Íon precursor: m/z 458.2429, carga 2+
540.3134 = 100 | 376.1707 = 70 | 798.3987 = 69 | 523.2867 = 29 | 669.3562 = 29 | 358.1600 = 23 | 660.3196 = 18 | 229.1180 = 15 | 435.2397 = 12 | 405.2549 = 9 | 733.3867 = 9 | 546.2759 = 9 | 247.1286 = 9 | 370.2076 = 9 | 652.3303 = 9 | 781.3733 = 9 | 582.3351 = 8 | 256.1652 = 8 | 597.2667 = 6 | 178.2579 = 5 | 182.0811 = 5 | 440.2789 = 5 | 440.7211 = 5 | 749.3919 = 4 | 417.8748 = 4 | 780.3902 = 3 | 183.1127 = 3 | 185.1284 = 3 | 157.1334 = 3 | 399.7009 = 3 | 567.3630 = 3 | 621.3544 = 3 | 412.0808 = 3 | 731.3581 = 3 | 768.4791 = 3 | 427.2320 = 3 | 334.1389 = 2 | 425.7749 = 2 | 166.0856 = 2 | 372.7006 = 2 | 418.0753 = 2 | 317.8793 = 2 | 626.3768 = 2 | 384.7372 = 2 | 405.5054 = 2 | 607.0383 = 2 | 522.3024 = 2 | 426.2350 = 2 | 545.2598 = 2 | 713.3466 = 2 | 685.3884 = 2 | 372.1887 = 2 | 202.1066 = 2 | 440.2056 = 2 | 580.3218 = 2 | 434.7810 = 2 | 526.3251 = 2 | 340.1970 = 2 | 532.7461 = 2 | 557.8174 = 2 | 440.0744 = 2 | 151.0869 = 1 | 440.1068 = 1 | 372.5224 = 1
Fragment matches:
247.1286: y2 +EV
376.1707: y3 +E
546.2759: y5 +GI
660.3196: y6 +N
731.3581: y7 +A
185.1284: b2 +AL
256.1652: b3 +A
370.2076: b4 +N
427.2320: b5 +G
540.3134: b6 +I
669.3562: b7 +E
798.3987: b8 +E
229.1180: y2-H2O
358.1600: y3-H2O
713.3466: y7-H2O
522.3024: b6-H2O
523.2867: b6-NH3
652.3303: b7-NH3
780.3902: b8-H2O
781.3733: b8-NH3
157.1334: a2
Peptide: ALANGIEEV
Est. probability: 99%
PTMs: none; Calculated mass: 914.4709 Da; Share of listed intensity explained: 75%; Protein: Apolipoprotein L3 (APOL3, O95236); Protein positions: 172-180

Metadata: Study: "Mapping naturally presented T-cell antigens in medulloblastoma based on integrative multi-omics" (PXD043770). Sample origin: Homo sapiens. Sample details: material: brain tumor tissue; clinical group: medulloblastoma; extract: HLA class I immunoprecipitation (W6/32). No enzymatic digestion preceded the measurement of these peptides. Recorded with CID fragmentation (instrument: Orbitrap Fusion Lumos).